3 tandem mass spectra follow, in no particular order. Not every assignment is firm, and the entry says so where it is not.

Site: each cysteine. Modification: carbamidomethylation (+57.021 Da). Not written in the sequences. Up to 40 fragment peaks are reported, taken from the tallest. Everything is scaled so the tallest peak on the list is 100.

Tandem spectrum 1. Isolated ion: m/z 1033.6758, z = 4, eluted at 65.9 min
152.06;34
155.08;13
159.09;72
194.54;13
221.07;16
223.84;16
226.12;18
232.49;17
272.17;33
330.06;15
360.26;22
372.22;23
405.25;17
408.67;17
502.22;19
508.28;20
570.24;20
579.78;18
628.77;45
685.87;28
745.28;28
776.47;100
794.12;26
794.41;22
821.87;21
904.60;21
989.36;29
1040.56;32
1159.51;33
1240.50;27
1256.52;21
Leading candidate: DTFEHDPSES[Phospho]IDEFNKSSATSGDIWPGLSAYDNS[Phospho]PR (10%) or DTFEHDPS[Phospho]ESIDEFNKSSATSGDIWPGLSAYDNS[Phospho]PR (10%) or DTFEHDPSESIDEFNKS[Phospho]SATSGDIWPGLSAYDNS[Phospho]PR (10%) or DTFEHDPSESIDEFNKSS[Phospho]ATSGDIWPGLSAYDNS[Phospho]PR (10%)
Positional isomers that this scan does not fully resolve.
Interpreted peaks for the leading candidate:
mz,ion
159.09,imm(W)
628.77,y(11) 2+
272.17,y(2)
989.36,y(8)
745.28,b(6)
1240.50,b(11)-H3PO4
1256.52,y(11)
579.78,y(11)-H3PO4 2+

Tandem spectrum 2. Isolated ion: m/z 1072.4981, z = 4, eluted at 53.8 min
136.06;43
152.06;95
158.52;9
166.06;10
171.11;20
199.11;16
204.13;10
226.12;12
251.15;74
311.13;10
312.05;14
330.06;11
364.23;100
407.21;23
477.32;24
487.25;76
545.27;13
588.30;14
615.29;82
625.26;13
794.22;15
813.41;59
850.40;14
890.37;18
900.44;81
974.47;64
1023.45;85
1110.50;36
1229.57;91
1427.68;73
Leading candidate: unassigned

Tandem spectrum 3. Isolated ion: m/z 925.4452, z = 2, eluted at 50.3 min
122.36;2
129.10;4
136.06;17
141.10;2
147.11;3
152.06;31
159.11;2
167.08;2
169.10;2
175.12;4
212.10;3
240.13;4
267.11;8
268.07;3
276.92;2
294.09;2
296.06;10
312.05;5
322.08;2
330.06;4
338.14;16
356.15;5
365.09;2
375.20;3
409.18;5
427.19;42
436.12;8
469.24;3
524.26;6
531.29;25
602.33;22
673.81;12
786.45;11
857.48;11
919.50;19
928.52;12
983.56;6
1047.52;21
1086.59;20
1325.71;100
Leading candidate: S[Phospho]GASAAPAASAAAALAPSATR (95%)
Modified residues: phosphorylation on S1
Matched intensity: 62%
Cleavages seen: 9 of 20
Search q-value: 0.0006
Interpreted peaks:
mz,ion
1325.71,y(15)
427.19,b(6)-H3PO4
531.29,y(5)
602.33,y(6)
1086.59,y(12)
928.52,y(10)
786.45,y(8)
857.48,y(9)
296.06,b(3)
436.12,b(5)-H2O
356.15,b(5)-H3PO4
175.12,y(1)
240.13,internal-AAP
469.24,internal-PAASAA
268.07,a(3)
141.10,internal-AP-CO
365.09,b(4)-H2O
169.10,internal-AP

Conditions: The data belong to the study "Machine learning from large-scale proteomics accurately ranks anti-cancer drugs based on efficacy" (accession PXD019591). The material is from Homo sapiens. Conditions of this sample: material: cancer cell line. Proteins were subjected to digestion with trypsin. These spectra were measured on Q Exactive Plus.